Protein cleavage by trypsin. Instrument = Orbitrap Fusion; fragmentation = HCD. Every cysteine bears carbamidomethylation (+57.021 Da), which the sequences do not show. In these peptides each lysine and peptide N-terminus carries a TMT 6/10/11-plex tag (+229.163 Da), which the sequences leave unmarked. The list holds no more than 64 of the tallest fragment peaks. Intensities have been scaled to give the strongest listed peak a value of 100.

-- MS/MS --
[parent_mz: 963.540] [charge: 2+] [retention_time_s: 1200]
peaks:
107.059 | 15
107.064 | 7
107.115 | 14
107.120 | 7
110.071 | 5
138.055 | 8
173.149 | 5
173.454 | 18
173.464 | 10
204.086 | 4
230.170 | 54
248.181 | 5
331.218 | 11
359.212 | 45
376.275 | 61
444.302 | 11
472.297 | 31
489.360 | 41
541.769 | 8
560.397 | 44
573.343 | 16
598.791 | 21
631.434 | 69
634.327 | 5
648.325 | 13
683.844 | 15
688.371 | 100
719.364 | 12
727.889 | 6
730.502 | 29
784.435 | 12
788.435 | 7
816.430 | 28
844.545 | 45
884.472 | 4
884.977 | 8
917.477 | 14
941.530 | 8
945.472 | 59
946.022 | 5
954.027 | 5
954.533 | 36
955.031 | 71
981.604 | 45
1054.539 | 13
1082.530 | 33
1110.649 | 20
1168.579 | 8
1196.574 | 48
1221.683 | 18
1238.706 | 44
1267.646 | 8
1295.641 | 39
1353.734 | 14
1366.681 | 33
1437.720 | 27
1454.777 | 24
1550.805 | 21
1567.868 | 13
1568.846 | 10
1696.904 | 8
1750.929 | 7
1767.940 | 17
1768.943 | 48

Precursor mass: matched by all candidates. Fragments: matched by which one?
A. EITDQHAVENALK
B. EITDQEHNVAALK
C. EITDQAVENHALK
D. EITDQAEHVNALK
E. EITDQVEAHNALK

Final answer: B, EITDQEHNVAALK.

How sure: near certain
Fragment annotation: immonium H 110.071, cleaved tag 230.170, a(1)+ 331.218, b(1)+ 359.212, y(1)+ 376.275, a(2)+ 444.302, b(2)+ 472.297, y(2)+ 489.360, b(7)++ 541.769, y(3)+ 560.397, b(3)+ 573.343, b(8)++ 598.791, y(4)+ 631.434, b(9)++ 648.325, b(10)++ 683.844, b(4)+ 688.371, b(11)++ 719.364, y(11)++ 727.889, y(5)+ 730.502, y(12)++ 784.435, a(5)+ 788.435, b(5)+ 816.430, y(6)+ 844.545, a(6)+ 917.477, b(6)+ 945.472, precursor-H2O++ 954.533, precursor-NH3++ 955.031, y(7)+ 981.604, a(7)+ 1054.539, b(7)+ 1082.530, y(8)+ 1110.649, a(8)+ 1168.579, b(8)+ 1196.574, y(9)-NH3+ 1221.683, y(9)+ 1238.706, a(9)+ 1267.646, b(9)+ 1295.641, y(10)+ 1353.734, b(10)+ 1366.681, b(11)+ 1437.720, y(11)+ 1454.777, b(12)+ 1550.805, y(12)+ 1567.868